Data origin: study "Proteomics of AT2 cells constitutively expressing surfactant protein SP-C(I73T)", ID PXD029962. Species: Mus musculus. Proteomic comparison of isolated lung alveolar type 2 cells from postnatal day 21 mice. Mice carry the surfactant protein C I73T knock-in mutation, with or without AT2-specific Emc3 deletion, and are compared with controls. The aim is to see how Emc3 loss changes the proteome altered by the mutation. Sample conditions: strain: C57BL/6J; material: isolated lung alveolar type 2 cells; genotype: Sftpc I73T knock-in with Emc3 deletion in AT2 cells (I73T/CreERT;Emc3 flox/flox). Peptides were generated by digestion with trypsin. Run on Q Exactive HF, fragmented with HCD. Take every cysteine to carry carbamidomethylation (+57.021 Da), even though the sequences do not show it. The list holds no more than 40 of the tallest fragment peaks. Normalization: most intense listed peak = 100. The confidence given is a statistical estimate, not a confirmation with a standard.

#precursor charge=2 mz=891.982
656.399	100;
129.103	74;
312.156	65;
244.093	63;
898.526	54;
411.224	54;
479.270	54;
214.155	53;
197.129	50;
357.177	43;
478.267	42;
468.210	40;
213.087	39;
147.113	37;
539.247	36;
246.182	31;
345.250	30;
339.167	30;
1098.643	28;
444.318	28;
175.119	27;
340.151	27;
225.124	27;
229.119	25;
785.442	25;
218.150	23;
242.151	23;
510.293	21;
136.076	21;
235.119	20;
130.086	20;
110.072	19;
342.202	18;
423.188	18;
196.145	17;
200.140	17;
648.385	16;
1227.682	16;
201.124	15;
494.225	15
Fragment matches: 129.103 y1-H2O, 130.086 y1-NH3, 147.113 y1, 201.124 int TV, 213.087 int PD, 214.155 a2, 225.124 b2-NH3, 229.119 int LD, 242.151 b2, 244.093 int DQ, 246.182 y2, 312.156 int PDV, 339.167 b3-H2O, 340.151 b3-NH3, 342.202 int VLE, 345.250 y3, 357.177 b3, 411.224 int PDVV, 444.318 y4, 468.210 b4-NH3, 510.293 int PDVVV, 539.247 b5-NH3, 656.399 y6, 785.442 y7, 898.526 y8, 1098.643 y10, 1227.682 y11
Candidate peptides:
  QLDQAETVLEPDVVVK, near certain
Formula: C78H131N19O28
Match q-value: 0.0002
Protein match: Selenoprotein S (Selenos, Q9BCZ4)
Protein positions: 62-77
Species: Mus musculus
Neutral mass: 1781.949 Da